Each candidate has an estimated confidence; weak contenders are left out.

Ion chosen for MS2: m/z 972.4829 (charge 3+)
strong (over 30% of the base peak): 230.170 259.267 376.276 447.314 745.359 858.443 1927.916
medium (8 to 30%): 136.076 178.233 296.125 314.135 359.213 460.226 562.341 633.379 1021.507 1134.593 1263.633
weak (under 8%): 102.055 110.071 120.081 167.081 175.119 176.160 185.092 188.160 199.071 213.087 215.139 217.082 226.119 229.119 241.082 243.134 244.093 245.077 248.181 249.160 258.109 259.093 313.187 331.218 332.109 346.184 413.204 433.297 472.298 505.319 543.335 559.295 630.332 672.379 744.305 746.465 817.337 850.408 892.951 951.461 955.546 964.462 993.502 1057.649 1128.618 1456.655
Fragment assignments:
102.055 → imm. E
136.076 → imm. Y
167.081 → int. PS-H2O
185.092 → int. PS
199.071 → int. SE-H2O
215.139 → int. LE-CO
217.082 → int. SE
229.119 → int. DL
230.170 → whole tag
243.134 → int. LE
245.077 → int. ED
258.109 → int. AN(deam)A
296.125 → int. EPS-H2O
314.135 → int. EPS
332.109 → int. SED
376.276 → y1
413.204 → int. PSEV
447.314 → y2
460.226 → b2
559.295 → b3
562.341 → y3
630.332 → b4
633.379 → y4
745.359 → b5
746.465 → y5
858.443 → b6
1021.507 → b7
1134.593 → b8
1263.633 → b9
First choice: (tmt)-DDVADLYLEPSEVSEDYIAN(deam)AK(tmt) - 99%
Precursor mass error: -3.7 ppm
Intensity explained: 58%
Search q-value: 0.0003
Protein match: 5-dehydro-2-deoxygluconokinase (iolC, P42414)
Observed mass: 2914.427 Da

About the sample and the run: Organism: Bacillus subtilis PY79. The sample: strain: PY79; material: mature spores; extract: high pH reversed-phase peptide fraction; fraction: 1. Protein digestion was performed with trypsin. Which instrument? Orbitrap Fusion.